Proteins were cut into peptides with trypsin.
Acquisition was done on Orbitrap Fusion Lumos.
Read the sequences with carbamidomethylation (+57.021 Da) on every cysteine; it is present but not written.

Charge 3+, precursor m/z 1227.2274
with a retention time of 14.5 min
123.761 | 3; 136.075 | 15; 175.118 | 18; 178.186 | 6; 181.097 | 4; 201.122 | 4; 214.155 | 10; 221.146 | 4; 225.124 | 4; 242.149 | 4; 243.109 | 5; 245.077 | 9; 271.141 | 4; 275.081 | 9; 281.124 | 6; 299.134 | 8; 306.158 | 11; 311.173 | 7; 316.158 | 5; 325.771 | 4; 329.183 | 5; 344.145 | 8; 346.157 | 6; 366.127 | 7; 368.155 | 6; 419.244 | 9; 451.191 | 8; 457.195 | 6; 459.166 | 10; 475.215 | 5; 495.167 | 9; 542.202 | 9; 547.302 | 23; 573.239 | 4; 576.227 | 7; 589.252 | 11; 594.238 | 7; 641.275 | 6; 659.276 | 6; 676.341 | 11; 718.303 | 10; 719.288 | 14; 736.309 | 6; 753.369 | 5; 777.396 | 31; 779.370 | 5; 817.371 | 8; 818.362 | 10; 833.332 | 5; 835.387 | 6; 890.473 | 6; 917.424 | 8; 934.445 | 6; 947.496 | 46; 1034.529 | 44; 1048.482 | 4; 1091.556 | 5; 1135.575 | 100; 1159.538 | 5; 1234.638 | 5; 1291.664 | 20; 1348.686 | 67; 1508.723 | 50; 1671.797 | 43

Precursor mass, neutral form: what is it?
By the relation M = (m/z − 1.00728) × 3, M is 3678.660 Da.

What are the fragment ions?
- Imm-Y, 136.075
- y1, 175.118
- internal LS, 201.122
- a2, 214.155
- b2-NH3, 225.124
- b2, 242.149
- internal NQ, 243.109
- internal DE, 245.077
- internal NC, 275.081
- internal PSN-H2O, 281.124
- internal PSN, 299.134
- y2, 306.158
- b3-H2O, 311.173
- b3, 329.183
- internal DEV, 344.145
- internal SYD, 366.127
- y3, 419.244
- internal PSNC, 459.166
- b4-NH3, 475.215
- y4, 547.302
- b5-H2O, 589.252
- internal PSNCTV, 659.276
- y5, 676.341
- b6-H2O, 718.303
- b6-NH3, 719.288
- b6, 736.309
- y6, 777.396
- b7-H2O, 817.371
- b7-NH3, 818.362
- b7, 835.387
- y7, 890.473
- b8-NH3, 917.424
- b8, 934.445
- y8, 947.496
- y9, 1034.529
- b9, 1048.482
- y10, 1135.575
- b10-NH3, 1159.538
- y11, 1234.638
- y12, 1291.664
- y13, 1348.686
- y14, 1508.723
- y15, 1671.797

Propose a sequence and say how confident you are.
QLSYDEVVNQSSPSNCTVYCGGVTSGLTEQLMR
Est. probability: 99%
Could also be: n/a